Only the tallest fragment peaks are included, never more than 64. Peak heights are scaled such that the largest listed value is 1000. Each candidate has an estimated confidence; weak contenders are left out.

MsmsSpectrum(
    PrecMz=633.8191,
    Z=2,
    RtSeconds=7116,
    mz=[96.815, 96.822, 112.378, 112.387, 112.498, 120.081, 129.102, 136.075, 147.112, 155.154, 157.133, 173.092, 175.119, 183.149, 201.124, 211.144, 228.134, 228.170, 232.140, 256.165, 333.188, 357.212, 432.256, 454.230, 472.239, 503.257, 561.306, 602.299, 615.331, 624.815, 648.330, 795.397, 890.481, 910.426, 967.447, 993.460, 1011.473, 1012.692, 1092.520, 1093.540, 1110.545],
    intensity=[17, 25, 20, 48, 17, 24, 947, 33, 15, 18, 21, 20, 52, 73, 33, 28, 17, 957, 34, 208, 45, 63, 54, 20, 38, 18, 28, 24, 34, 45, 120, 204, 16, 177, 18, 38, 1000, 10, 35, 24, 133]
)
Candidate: [+57.0215]-VVTDFSEVTGR
Probability: 0.80
Competing matches: none of these (0.20)
Assignments: {"120.081": "Imm-F", "129.102": "a(1)", "175.119": "y(1)", "201.124": "VT internal", "228.170": "a(2)", "232.140": "y(2)", "256.165": "b(2)", "333.188": "y(3)", "357.212": "b(3)", "432.256": "y(4)", "454.230": "b(4)-H2O", "472.239": "b(4)", "624.815": "precursor-H2O++", "648.330": "y(6)", "795.397": "y(7)", "910.426": "y(8)", "993.460": "y(9)-H2O", "1011.473": "y(9)", "1092.520": "b(10)", "1110.545": "y(10)"}

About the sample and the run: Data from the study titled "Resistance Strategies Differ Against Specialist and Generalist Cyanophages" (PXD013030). Sample details: organism: Synechococcus; treatment: uninfected. The digestion used trypsin. MS2 spectra: HCD, acquired on Q Exactive.